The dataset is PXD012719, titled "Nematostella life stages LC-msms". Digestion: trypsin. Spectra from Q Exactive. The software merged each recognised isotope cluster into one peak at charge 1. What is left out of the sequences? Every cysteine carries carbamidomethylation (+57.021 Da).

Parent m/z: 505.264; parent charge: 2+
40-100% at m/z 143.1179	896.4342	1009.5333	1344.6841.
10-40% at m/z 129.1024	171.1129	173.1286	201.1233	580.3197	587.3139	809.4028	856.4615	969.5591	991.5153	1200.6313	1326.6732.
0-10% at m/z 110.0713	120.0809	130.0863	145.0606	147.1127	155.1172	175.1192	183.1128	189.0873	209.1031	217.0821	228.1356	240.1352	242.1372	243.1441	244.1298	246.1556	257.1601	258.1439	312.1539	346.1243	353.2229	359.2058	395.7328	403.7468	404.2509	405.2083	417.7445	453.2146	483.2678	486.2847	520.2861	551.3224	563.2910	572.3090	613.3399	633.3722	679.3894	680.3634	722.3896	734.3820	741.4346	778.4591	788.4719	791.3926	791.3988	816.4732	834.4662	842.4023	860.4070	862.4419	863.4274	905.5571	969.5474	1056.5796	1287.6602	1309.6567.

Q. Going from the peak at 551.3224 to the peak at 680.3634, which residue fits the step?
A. The gap equals 129.0410 and corresponds to glutamate (E), which has a residue mass of 129.0426.

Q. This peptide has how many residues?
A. 8 residues long.

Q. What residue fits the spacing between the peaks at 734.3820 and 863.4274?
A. Difference 129.0454, in line with glutamate (E) (residue mass 129.0426).

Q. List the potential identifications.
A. {"LSEEFKEK": "confident"}

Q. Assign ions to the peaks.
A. 120.0809 (imm(F)) | 129.1024 (y1-H2O) | 130.0863 (y1-NH3) | 147.1127 (y1) | 173.1286 (a2) | 183.1128 (b2-H2O) | 201.1233 (b2) | 258.1439 (y2-H2O) | 312.1539 (b3-H2O) | 346.1243 (int(SEE)) | 404.2509 (y3) | 405.2083 (y6(2+)) | 551.3224 (y4) | 680.3634 (y5) | 734.3820 (b6) | 791.3926 (y6-H2O) | 809.4028 (y6) | 863.4274 (b7) | 896.4342 (y7)

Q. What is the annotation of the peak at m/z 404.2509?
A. The m/z 404.2509 peak is y3, meaning the last 3 residues (KEK), charge 1+.

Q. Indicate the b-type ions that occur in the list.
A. b2, b6 and b7.

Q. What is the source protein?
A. Uncharacterized protein (NEMVEDRAFT_v1g245153, A7SGM0), residues 90 to 97.